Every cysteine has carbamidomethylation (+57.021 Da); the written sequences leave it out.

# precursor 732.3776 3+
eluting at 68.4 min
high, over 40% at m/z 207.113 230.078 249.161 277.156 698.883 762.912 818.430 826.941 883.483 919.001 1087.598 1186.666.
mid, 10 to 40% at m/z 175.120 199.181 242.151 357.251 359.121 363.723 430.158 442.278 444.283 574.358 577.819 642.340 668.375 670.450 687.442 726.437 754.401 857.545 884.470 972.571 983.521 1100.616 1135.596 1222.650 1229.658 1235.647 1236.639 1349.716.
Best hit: NDEALQQLEAELDAGRPGLR (0.99)
Mods: none; Molecular formula: C91H151N29O34; Precursor mass error: +6.0 ppm; Share of listed intensity explained: 49%; Source protein: Sepiapterin reductase (SPR, A0A6J2FJ53); Residues: 49-68; Stretches of unproven order: N1-D2, A10-D13, A14-R16, P17-L19
Identified fragments: 175.120 [y1]; 230.078 [b2]; 242.151 [internal LQ]; 359.121 [b3]; 363.723 [y7 2+]; 430.158 [b4]; 442.278 [y4]; 577.819 [y11 2+]; 642.340 [y12 2+]; 698.883 [y13 2+]; 726.437 [y7]; 754.401 [y14-NH3 2+]; 762.912 [y14 2+]; 818.430 [y15-NH3 2+]; 826.941 [y15 2+]; 883.483 [y16 2+]; 919.001 [y17 2+]; 983.521 [y18 2+]

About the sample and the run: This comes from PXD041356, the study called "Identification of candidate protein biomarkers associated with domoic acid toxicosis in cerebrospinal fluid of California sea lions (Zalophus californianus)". The analysed material came from Zalophus californianus. Sample conditions: material: cerebrospinal fluid; setting: stranded animals in rehabilitation, collected post-mortem. The enzyme used for digestion was trypsin. Data acquired on Orbitrap Fusion Lumos.